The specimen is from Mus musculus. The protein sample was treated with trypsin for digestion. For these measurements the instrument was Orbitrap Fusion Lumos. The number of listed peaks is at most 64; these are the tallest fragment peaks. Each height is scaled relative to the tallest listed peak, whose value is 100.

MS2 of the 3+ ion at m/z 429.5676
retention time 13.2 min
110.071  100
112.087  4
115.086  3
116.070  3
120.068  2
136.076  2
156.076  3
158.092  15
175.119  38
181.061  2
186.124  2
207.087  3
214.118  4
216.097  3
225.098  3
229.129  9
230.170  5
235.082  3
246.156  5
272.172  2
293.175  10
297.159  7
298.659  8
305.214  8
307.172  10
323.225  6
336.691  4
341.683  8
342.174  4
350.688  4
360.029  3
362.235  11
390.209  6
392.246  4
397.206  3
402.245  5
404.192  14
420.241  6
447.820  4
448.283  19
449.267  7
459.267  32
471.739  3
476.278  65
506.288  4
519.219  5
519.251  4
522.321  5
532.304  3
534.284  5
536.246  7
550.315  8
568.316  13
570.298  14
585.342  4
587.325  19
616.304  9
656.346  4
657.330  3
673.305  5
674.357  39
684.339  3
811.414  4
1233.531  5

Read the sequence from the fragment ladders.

Precursor: m/z 429.5676; charge: 3+; neutral mass: 1285.681 Da.

From a start of water plus a proton (19.018), the y ions read from the C-terminal end:
y1 175.119: +156.101 = R
y2 246.156: +71.037 = A
y? 402.245: +156.089 = possibly R, or G + V
y? 459.267: +57.022 = G
y? 587.325: +128.058 = Q
y? 674.357: +87.032 = S
y? 811.414: +137.057 = H
Remaining mass between the last y ion and MH+: 475.27 = possibly G + N, after taking off the terminal +304.21

b-ion series, N-terminus onward, starting at 1.007 (a proton):
b1 362.235: +361.228 = G with the terminal +304.21
b2 476.278: +114.043 = N

Combined: (+304.21)-GNHSQG<gap 156.089>AR. These steps give only the mass of each gap.

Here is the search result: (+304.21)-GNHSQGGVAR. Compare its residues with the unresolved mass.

Gap 156.089 -> GV (156.090)
The whole peptide comes to 1285.681 Da, against 1285.681 measured.

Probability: 99%
Annotated peaks: 110.07 is Imm-H; 476.28 is b2; 674.36 is y7; 175.12 is y1; 459.27 is y5; 448.28 is a2; 587.33 is y6; 158.09 is y1-NH3; 570.30 is y6-NH3; 362.24 is b1; 307.17 is b3++; 229.13 is y2-NH3; 305.21 is cleaved tag; 341.68 is b4-H2O++; 298.66 is b3-NH3++; 246.16 is y2; 402.25 is y4; 342.17 is b4-NH3++; 656.35 is y7-H2O; 350.69 is b4++; 214.12 is int GGV; 585.34 is a3; 811.41 is y8; 112.09 is Imm-R-NH3; 216.10 is int SQ; 471.74 is b7++; 397.21 is y8-H2O++; 225.10 is int HS; 657.33 is y7-NH3; 207.09 is int HS-H2O